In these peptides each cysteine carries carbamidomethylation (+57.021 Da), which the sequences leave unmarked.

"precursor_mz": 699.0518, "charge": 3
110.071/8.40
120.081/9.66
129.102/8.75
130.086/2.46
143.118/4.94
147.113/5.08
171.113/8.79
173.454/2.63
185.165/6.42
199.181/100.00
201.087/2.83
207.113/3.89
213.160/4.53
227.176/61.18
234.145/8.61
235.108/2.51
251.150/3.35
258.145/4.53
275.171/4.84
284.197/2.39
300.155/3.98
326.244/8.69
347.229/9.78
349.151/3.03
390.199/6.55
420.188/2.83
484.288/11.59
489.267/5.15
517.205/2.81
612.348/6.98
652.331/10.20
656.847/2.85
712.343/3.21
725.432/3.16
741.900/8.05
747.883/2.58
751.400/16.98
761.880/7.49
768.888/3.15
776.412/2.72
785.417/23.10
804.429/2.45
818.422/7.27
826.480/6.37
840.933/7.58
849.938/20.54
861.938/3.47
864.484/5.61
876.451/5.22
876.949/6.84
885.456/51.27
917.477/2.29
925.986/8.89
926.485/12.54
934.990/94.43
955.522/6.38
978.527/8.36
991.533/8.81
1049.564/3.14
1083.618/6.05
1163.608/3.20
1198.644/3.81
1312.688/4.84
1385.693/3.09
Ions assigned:
ion	m/z
y1 +K	147.113
y2 +S	234.145
y3 +L	347.229
y4 +H	484.288
y5 +Q	612.348
y6 +I	725.432
y7 +T	826.480
y8 +E	955.522
y9 +K	1083.618
y10 +D	1198.644
y11 +N	1312.688
y11^2	656.847
y13^2 +GL	741.900
y14^2 +S	785.417
y15^2 +E	849.938
y16^2 +A	885.456
y17^2 +V	934.990
y18^2 +I	991.533
b2 +II	227.176
b3 +V	326.244
y1-H2O	129.102
y1-NH3	130.086
y14-H2O^2	776.412
y15-H2O^2	840.933
y16-H2O^2	876.451
y16-NH3^2	876.949
y17-H2O^2	925.986
y17-NH3^2	926.485
a2	199.181
internal VA-CO	143.118
internal VA	171.113
internal IV-CO	185.165
internal AE	201.087
internal IV	213.160
internal HL	251.150
internal KE	258.145
internal IVA	284.197
internal VAE	300.155
immonium H	110.071
Match: IIVAESGLNDKETIQHLSK
Chance of being right: 0.99
Competing matches: none close
Modifications: none; Chemical formula: C91H155N25O31; Share of listed intensity explained: 81%; Bond coverage: 17 of 18; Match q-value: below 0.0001; Source protein: Indole-3-glycerol phosphate synthase (trpC, A0AA86ALM0); Taxon: Sulfurospirillum multivorans; Neutral mass: 2094.134 Da; Order not fixed by the main ion series: G7-L8
Probable second peptide in the scan: FSNANIVYVDQK [z=2] - b2 235.108, y2 275.171, b3 349.151, y3 390.199, b4 420.188, y4 489.267, y5 652.331, y6 751.400, y7 864.484, y8 978.527, y9 1049.564, y10 1163.608

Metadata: The study's record names Sulfurospirillum multivorans and Sulfurospirillum cavolei NBRC 109482. Sample details: material: cells; extract: crude extract, short SDS gel cleanup. Digestion of the proteins employed trypsin. Recorded with HCD fragmentation (instrument: Orbitrap Fusion).